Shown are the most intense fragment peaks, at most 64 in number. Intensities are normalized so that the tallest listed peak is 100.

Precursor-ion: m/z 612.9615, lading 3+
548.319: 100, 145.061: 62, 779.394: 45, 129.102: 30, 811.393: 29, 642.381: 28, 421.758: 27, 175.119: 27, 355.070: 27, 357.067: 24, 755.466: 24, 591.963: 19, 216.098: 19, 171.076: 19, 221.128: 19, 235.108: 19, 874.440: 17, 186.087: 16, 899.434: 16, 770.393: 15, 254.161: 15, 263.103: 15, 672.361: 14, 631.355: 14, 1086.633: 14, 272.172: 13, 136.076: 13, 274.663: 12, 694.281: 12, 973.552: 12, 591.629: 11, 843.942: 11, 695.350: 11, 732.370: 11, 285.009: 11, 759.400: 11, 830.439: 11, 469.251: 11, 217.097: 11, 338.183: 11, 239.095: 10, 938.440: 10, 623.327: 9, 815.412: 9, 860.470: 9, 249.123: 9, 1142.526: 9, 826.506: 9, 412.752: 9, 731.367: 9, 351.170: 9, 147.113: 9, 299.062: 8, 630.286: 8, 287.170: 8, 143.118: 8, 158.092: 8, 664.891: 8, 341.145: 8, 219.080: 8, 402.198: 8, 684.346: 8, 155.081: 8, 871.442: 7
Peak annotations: 175.119: y1 +R; 338.183: y2 +Y; 548.319: y4 +PL; 274.663: y4++; 695.350: y5 +M(+15.99); 938.440: y8 +GGQ(+0.98); 811.393: y14++; 145.061: b2 +SG; 216.098: b3 +A; 469.251: b5 +PR; 623.327: b7 +PG; 770.393: b8 +F; 899.434: b9 +E; 1142.526: b12 +GGQ(+0.98); 158.092: y1-NH3; 631.355: y5-CH4SO; 874.440: y8-CH4SO; 779.394: y14-CH4SO++; 871.442: a9; 591.629: prec-CH4SO+++; 684.346: int PRPGFE; 136.076: immonium Y; 591.963: prec-CH4SO+++ isotope
Putative IDs:
* SGAPRPGFEGGQ(+0.98)M(+15.99)PLYR [0.95]
Modifications: deamidation on Q12 and oxidation on M13; Formula: C80H121N23O25S; Error: +0.1 ppm; Cleavages seen: 10 of 16; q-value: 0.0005; Protein's organism: Roseburia intestinalis; Neutral mass: 1835.863 Da

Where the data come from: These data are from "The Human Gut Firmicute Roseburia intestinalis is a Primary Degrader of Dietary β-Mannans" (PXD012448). Organism of origin: Roseburia intestinalis L1-82. Sample details: strain: L1-82; genome: PRJNA30005; medium: YCFA with 0.5% acetylated galactoglucomannan; time: mid-exponential phase. Proteolysis: trypsin. Instrument used: Q Exactive. Fragmentation used: HCD.